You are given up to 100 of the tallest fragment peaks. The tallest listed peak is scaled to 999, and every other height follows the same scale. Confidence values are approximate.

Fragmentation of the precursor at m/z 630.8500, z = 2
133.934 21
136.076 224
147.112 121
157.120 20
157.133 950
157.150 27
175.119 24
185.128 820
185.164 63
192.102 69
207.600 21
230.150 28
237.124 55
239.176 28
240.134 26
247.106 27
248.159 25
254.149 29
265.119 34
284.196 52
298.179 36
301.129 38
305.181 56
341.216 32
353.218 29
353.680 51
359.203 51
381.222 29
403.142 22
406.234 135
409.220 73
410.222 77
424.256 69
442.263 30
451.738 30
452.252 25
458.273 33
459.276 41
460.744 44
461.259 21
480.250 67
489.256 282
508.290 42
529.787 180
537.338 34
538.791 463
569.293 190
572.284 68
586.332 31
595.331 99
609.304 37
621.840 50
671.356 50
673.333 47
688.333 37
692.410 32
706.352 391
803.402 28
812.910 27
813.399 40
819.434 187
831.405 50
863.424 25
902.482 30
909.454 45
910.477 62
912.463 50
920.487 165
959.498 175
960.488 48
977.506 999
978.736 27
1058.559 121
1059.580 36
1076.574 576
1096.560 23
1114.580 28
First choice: ALVGTIHYTGTK
How sure: 99%
PTMs: none; Elemental formula: C57H93N15O17; Theoretical neutral mass: 1259.6874 Da; Precursor error: -1.5 ppm; Source protein: SAHS8 (RvY_02430-1, A0A1D1UJQ1); Residues: 124-135; Species: Ramazzottius varieornatus; Stretches of unproven order: none
Ions assigned:
977.506 y9
157.133 a2
185.128 b2
1076.574 y10
538.791 y10++
706.352 y6
489.256 y9++
136.076 imm. Y
569.293 y5
819.434 y7
529.787 y10-H2O++
959.498 y9-H2O
920.487 y8
406.234 y4
147.112 y1
1058.559 y10-H2O
595.331 y11++
410.222 y7++
409.220 int(GTIH)
424.256 b5-H2O
480.250 y9-H2O++
305.181 y3
237.124 int(YT-CO)
284.196 b3
353.680 y6++
621.840 parent-H2O++
960.488 y9-NH3
460.744 y8++
301.129 int(HY)
688.333 y6-H2O
265.119 int(YT)
537.338 b6-H2O
692.410 b7
341.216 b4
586.332 y11-H2O++
442.263 b5
902.482 y8-H2O
451.738 y8-H2O++
230.150 y2-H2O
1114.580 b11
247.106 int(YT-H2O)
248.159 y2

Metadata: The study covers Ramazzottius varieornatus and Hypsibius exemplaris. Sample details: material: storage cells; treatment: starved 48 h. The peptides come from proteins digested with trypsin. Acquired on Orbitrap Exploris 480 with HCD.